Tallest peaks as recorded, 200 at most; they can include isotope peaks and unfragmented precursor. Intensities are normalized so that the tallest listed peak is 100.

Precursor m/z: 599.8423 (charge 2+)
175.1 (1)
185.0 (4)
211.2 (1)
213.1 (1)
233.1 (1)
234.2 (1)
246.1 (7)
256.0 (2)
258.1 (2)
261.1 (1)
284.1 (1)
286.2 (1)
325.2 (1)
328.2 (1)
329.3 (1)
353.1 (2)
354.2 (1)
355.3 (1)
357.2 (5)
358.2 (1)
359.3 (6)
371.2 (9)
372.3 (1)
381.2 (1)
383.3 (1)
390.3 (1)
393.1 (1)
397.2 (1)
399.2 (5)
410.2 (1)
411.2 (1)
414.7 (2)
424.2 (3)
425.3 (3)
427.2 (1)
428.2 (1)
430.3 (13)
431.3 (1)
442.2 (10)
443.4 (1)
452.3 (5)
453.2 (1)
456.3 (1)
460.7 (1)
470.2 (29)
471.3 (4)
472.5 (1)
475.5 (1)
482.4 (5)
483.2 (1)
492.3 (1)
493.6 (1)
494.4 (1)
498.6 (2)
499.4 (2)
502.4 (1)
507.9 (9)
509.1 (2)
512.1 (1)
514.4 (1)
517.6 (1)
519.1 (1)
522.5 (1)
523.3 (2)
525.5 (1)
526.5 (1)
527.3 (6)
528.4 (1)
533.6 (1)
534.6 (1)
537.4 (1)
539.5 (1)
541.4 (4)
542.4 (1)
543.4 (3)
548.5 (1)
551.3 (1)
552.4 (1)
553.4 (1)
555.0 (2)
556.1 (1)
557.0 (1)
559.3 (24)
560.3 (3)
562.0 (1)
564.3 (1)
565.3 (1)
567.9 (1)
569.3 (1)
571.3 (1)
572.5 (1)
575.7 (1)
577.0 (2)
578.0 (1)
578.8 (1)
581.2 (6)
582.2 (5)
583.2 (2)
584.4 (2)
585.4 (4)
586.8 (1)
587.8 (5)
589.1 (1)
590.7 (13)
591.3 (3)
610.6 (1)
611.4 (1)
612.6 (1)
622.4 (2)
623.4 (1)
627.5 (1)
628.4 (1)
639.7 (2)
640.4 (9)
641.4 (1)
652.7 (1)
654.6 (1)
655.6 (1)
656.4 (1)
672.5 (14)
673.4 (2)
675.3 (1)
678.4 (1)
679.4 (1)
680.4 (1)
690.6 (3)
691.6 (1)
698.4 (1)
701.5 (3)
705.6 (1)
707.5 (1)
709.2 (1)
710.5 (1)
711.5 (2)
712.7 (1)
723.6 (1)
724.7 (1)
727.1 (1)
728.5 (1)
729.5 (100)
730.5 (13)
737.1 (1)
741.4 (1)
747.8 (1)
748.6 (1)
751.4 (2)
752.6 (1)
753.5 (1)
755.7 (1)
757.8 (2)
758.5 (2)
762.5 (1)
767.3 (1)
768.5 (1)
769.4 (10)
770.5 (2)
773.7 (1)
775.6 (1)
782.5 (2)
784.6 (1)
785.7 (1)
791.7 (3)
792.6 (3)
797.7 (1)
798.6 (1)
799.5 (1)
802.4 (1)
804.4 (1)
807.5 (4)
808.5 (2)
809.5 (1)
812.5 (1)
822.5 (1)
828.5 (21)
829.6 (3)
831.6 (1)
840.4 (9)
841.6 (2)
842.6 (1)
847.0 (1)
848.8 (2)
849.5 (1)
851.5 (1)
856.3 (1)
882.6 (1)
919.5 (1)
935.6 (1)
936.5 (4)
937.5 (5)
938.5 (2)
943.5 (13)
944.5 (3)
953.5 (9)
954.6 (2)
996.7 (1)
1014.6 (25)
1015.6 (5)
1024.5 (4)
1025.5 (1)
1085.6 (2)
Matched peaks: 246.1 y2, 359.3 y3, 430.3 y4, 559.3 y5, 672.5 y6, 729.5 y7, 828.5 y8, 943.5 y9, 1014.6 y10, 507.9 y10++, 1085.6 y11, 543.4 y11++, 185.0 b2, 256.0 b3, 371.2 b4, 470.2 b5, 527.3 b6, 640.4 b7, 769.4 b8, 840.4 b9, 953.5 b10, 1024.5 b11, 541.4 y5-H2O, 452.3 b5-H2O, 622.4 b7-H2O, 442.2 a5, 590.7 precursor-H2O++, 372.3 b4 M+1, 431.3 y4 M+1, 453.2 b5-H2O M+1, 471.3 b5 M+1, 528.4 b6 M+1, 542.4 y5-H2O M+1, 560.3 y5 M+1, 623.4 b7-H2O M+1, 641.4 b7 M+1, 673.4 y6 M+1, 730.5 y7 M+1, 770.5 b8 M+1, 829.6 y8 M+1, 841.6 b9 M+1, 944.5 y9 M+1, 954.6 b10 M+1, 1015.6 y10 M+1, 1025.5 b11 M+1
Putative peptide: LAADVGLEAIAR, probability 0.99
Mods: none | Calculated monoisotopic mass: 1197.6717 Da | Error: -1.4 ppm | Intensity explained: 65% | Bonds covered: 11 of 11 | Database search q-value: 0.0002 | Stretches of unproven order: none

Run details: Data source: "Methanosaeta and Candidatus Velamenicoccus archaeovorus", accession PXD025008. Sample details: run type: fraction series; organism: Methanosaeta and Candidatus Velamenicoccus archaeovorus (enrichment culture); material: cells; medium: methanogenic medium with limonene as carbon source; extract: 10 000 S pellet (10kS cells); fraction: gel slice 01. enzyme=trypsin. Tandem mass spectra were obtained on LTQ Orbitrap Velos by means of CID fragmentation. Expect fragment mass errors of up to 0.5 m/z.